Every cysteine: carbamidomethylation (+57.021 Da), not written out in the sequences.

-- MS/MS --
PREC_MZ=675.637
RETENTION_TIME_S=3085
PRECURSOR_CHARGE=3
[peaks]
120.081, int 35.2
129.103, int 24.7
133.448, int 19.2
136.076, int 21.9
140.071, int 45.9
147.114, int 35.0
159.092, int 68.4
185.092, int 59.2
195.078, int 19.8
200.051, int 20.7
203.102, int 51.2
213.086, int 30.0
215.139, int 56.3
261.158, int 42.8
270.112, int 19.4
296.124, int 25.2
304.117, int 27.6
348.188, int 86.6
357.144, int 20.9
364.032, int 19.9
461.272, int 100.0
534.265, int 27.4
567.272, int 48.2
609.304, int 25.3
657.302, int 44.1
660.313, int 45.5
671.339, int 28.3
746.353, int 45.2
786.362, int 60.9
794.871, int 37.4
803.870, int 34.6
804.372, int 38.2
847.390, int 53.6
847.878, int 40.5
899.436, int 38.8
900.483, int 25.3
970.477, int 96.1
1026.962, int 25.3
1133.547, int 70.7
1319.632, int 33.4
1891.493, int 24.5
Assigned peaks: 147.114 y1 +K | 534.265 y4 +CNI | 671.339 y5 +H | 786.362 y6 +D | 899.436 y7 +I | 970.477 y8 +A | 1133.547 y9 +Y | 567.272 y9 2+ | 1319.632 y10 +W | 660.313 y10 2+ | 746.353 y12 2+ +TA | 803.870 y13 2+ +D | 847.390 y14 2+ +S | 129.103 y1-H2O | 794.871 y13-H2O 2+ | 213.086 b2-H2O | 203.102 a2 | 136.076 Y immonium | 159.092 W immonium | 804.372 y13 2+ isotope
Candidate sequences:
1) ETTSDTAWYAIDHCNIK: 0.99
PTMs: only the fixed ones
Monoisotopic mass: 2023.8946 Da
Explained intensity: 53%
Bonds covered: 11 of 16
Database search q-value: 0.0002
Residues the ladder does not order: E1-T3, T6-A7, C14-I16

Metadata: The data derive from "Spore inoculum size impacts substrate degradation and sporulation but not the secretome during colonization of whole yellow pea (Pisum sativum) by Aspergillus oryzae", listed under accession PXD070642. The study covers Lathyrus oleraceus and Aspergillus oryzae RIB40. Experimental condition: material: aqueous extract of colonized pea; time: 7 days; medium: whole yellow pea (solid-state fermentation). Protein cleavage by trypsin. Acquisition instrument: Orbitrap Exploris 480.